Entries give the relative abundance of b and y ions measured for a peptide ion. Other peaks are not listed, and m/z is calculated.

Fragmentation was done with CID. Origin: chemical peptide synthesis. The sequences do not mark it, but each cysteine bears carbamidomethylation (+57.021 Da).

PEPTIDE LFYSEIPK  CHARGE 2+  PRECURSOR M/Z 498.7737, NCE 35
> 244.166 70 <y2>
> 261.160 330 <b2>
> 357.250 20 <y3>
> 368.697 20 <y6++>
> 424.223 40 <b3>
> 442.232 20 <y7++>
> 486.292 20 <y4>
> 573.324 120 <y5>
> 640.298 10 <b5>
> 736.388 999 <y6>
> 753.382 50 <b6>
> 883.456 50 <y7>

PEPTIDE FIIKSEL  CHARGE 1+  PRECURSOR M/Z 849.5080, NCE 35
> 261.145 130 <y2>
> 348.177 20 <y3>
> 374.244 150 <b3>
> 476.271 370 <y4>
> 502.339 200 <b4>
> 589.356 999 <y5>
> 702.440 30 <y6>
> 718.413 649 <b6>

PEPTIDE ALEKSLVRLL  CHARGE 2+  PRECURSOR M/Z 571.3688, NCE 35
> 185.128 80 <b2>
> 245.186 30 <y2>
> 314.171 80 <b3>
> 371.229 10 <b7++>
> 401.287 230 <y3>
> 414.787 200 <y7++>
> 442.266 80 <b4>
> 449.279 310 <b8++>
> 479.308 200 <y8++>
> 500.355 280 <y4>
> 505.821 370 <b9++>
> 529.298 90 <b5>
> 535.850 130 <y9++>
> 613.440 270 <y5>
> 642.382 50 <b6>
> 700.472 999 <y6>
> 741.451 70 <b7>
> 828.567 260 <y7>
> 897.552 40 <b8>
> 957.609 170 <y8>

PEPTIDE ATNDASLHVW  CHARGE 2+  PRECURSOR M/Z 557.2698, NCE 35
> 173.092 135 <b2>
> 205.097 594 <y1>
> 287.135 54 <b3>
> 304.166 257 <y2>
> 402.162 283 <b4>
> 405.691 54 <b8++>
> 414.206 54 <y7++>
> 441.224 594 <y3>
> 455.225 419 <b9++>
> 471.227 580 <y8++>
> 473.199 257 <b5>
> 521.751 391 <y9++>
> 641.341 999 <y5>
> 673.315 108 <b7>
> 712.378 567 <y6>
> 810.374 283 <b8>
> 827.405 378 <y7>
> 909.442 783 <b9>
> 941.448 702 <y8>

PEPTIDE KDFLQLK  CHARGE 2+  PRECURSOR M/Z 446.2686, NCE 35
> 147.113 50 <y1>
> 244.129 40 <b2>
> 260.197 50 <y2>
> 388.255 30 <y3>
> 391.198 20 <b3>
> 501.340 60 <y4>
> 504.282 40 <b4>
> 632.340 30 <b5>
> 648.408 320 <y5>
> 745.424 140 <b6>
> 763.435 999 <y6>

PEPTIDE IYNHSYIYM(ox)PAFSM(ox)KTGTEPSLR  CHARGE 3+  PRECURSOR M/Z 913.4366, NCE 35
> 472.288 500 <y4>
> 528.257 166 <b4>
> 568.292 166 <y10++>
> 601.330 166 <y5>
> 611.808 250 <y11++>
> 615.289 333 <b5>
> 685.316 333 <b11++>
> 702.378 166 <y6>
> 759.400 333 <y7>
> 769.388 666 <y14++>
> 778.352 333 <b6>
> 802.366 83 <b13++>
> 842.905 333 <y15++>
> 860.447 999 <y8>
> 875.884 333 <b14++>
> 891.436 416 <b7>
> 924.437 333 <y16++>
> 980.979 166 <y17++>
> 988.542 583 <y9>
> 990.455 166 <b16++>
> 1054.499 250 <b8>
> 1062.511 500 <y18++>
> 1106.027 666 <y19++>
> 1134.011 250 <b19++>
> 1174.556 250 <y20++>
> 1201.535 416 <b9>
> 1222.610 250 <y11>
> 1231.578 83 <y21++>
> 1369.678 166 <y12>

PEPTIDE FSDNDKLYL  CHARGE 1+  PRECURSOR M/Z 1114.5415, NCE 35
> 464.178 20 <b4>
> 536.344 50 <y4>
> 579.205 150 <b5>
> 651.371 20 <y5>
> 707.299 210 <b6>
> 765.414 60 <y6>
> 820.384 899 <b7>
> 880.441 30 <y7>
> 983.447 999 <b8>

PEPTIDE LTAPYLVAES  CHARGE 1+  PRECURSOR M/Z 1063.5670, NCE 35
> 518.282 60 <y5>
> 546.292 60 <b5>
> 659.376 179 <b6>
> 681.345 15 <y6>
> 758.445 597 <b7>
> 778.398 999 <y7>
> 829.482 298 <b8>
> 849.435 373 <y8>
> 958.524 910 <b9>

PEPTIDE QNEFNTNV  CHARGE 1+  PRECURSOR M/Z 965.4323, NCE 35
> 333.177 64 <y3>
> 372.151 161 <b3>
> 447.220 193 <y4>
> 519.220 387 <b4>
> 594.288 451 <y5>
> 633.263 677 <b5>
> 723.331 322 <y6>
> 734.310 548 <b6>
> 837.374 129 <y7>
> 848.353 999 <b7>

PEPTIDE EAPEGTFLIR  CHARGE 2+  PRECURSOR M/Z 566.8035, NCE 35
> 175.119 20 <y1>
> 288.203 50 <y2>
> 401.287 50 <y3>
> 466.764 999 <y8++>
> 548.355 340 <y4>
> 649.403 20 <y5>
> 706.425 60 <y6>
> 835.467 10 <y7>
> 932.520 40 <y8>

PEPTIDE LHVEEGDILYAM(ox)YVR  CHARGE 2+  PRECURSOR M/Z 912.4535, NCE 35
> 350.219 380 <b3>
> 437.251 120 <y3>
> 479.261 190 <b4>
> 503.764 20 <b9++>
> 580.294 80 <y9++>
> 584.286 140 <y4>
> 585.295 50 <b10++>
> 608.304 420 <b5>
> 620.814 40 <b11++>
> 655.323 609 <y5>
> 665.325 200 <b6>
> 673.326 10 <y11++>
> 694.332 20 <b12++>
> 737.848 70 <y12++>
> 775.863 20 <b13++>
> 780.352 420 <b7>
> 787.382 20 <y13++>
> 818.387 999 <y6>
> 825.398 40 <b14++>
> 855.911 470 <y14++>
> 893.436 739 <b8>
> 931.471 819 <y7>
> 1006.520 759 <b9>
> 1044.555 470 <y8>
> 1159.582 190 <y9>
> 1169.584 509 <b10>
> 1216.603 579 <y10>
> 1240.621 120 <b11>
> 1345.646 390 <y11>
> 1387.656 170 <b12>
> 1474.688 699 <y12>
> 1550.720 50 <b13>
> 1573.757 679 <y13>
> 1649.788 140 <b14>

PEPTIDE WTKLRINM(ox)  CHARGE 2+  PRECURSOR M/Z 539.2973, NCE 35
> 166.053 50 <y1>
> 280.096 125 <y2>
> 288.134 225 <b2>
> 393.180 175 <y3>
> 395.734 899 <y6++>
> 399.753 25 <b6++>
> 416.229 75 <b3>
> 446.258 450 <y7++>
> 456.774 200 <b7++>
> 529.313 200 <b4>
> 549.281 350 <y4>
> 662.365 999 <y5>
> 685.414 125 <b5>
> 790.460 874 <y6>
> 798.498 150 <b6>
> 891.508 225 <y7>
> 912.541 125 <b7>

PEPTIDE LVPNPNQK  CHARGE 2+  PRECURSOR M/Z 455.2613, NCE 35
> 213.160 80 <b2>
> 349.185 999 <y6++>
> 486.267 10 <y4>
> 697.363 250 <y6>

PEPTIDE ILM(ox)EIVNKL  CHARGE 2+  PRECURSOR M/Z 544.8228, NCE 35
> 227.175 190 <b2>
> 260.197 130 <y2>
> 374.240 420 <y3>
> 431.739 999 <y7++>
> 473.308 370 <y4>
> 479.276 799 <b8++>
> 488.281 210 <y8++>
> 503.253 170 <b4>
> 586.392 130 <y5>
> 616.337 460 <b5>
> 715.435 789 <y6>
> 829.449 270 <b7>
> 862.470 639 <y7>
> 957.544 230 <b8>
> 975.554 60 <y8>